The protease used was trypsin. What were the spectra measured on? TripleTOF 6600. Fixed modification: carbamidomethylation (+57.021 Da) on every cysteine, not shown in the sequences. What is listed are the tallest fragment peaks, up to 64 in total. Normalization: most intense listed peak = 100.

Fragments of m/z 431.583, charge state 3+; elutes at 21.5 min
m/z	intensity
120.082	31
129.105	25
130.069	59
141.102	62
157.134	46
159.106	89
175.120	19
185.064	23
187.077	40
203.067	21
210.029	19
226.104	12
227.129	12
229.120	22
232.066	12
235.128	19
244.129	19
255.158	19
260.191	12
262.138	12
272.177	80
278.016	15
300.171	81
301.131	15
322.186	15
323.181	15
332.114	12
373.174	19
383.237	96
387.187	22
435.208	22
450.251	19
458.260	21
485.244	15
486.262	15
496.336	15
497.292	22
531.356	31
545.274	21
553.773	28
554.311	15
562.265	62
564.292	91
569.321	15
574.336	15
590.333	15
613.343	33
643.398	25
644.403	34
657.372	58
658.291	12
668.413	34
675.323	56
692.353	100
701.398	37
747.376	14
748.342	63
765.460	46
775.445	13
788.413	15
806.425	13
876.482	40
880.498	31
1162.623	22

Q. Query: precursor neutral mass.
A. The expression (m/z − 1.00728) × 3 evaluates to 1291.727 Da.

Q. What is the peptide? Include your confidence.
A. LWIDPHLVTAK
Confidence: 99%

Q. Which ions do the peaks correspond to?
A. y7^2+ 383.237; b2 300.171; a2 272.177; y7 765.460; y6 668.413; y5 531.356; y8 880.498; y10-NH3 1162.623; y9^2+ 497.292; y10^2+ 590.333

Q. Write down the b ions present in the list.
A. b2.